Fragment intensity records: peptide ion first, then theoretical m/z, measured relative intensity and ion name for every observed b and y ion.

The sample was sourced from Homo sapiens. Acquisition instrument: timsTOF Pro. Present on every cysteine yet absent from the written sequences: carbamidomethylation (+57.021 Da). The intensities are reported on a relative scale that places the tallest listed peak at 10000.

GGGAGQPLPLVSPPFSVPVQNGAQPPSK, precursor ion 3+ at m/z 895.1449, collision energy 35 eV
561.799 10000 y(11)^2, 638.326 9937 b(8), 947.531 8438 b(11), 428.189 7939 b(6), 611.333 7939 y(12)^2
1122.590 7686 y(11), 314.177 6689 y(6)^2, 428.250 6499 y(4), 825.436 5688 y(16)^2, 868.952 5249 y(17)^2
1023.555 5127 y(20)^2, 1034.563 5127 b(12), 243.109 4812 b(4), 1128.623 4751 y(22)^2, 556.309 4438 y(5)
684.367 4438 y(7), 926.469 4438 y(9), 798.410 3938 y(8), 1131.616 3313 b(13), 848.462 3188 b(10)
300.130 3062 b(5), 525.242 2125 b(7), 331.198 1875 y(3)

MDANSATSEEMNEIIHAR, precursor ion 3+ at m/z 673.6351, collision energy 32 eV
248.653 10000 y(4)^2, 383.215 6816 y(3), 432.155 6118 b(4), 496.299 5972 y(4), 738.426 5024 y(6)
519.187 4924 b(5), 944.429 4626 y(17)^2, 852.469 4578 y(7), 247.075 4280 b(2), 318.112 4180 b(3)
794.375 4180 y(14)^2, 750.859 4128 y(13)^2, 886.915 4128 y(16)^2, 246.156 4031 y(2), 983.509 4031 y(8)
664.817 3979 y(11)^2, 556.779 3879 y(9)^2, 492.258 3284 y(8)^2, 1112.552 3235 y(9), 609.383 2886 y(5)
1328.626 2786 y(11), 851.397 2637 y(15)^2, 715.341 2537 y(12)^2, 1241.594 2339 y(10)

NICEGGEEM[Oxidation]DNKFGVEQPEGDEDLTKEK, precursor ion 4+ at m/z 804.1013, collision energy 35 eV
630.801 10000 y(11)^2, 760.293 6050 b(7), 517.208 5479 b(4), 733.409 4905 y(6), 582.275 4778 y(10)^2
388.165 4714 b(3), 517.754 4714 y(9)^2, 505.298 4204 y(4), 618.382 4141 y(5), 1176.473 2549 b(21)^2
1260.595 1847 y(11), 1034.500 1720 y(9), 574.229 637 b(5), 974.979 637 y(17)^2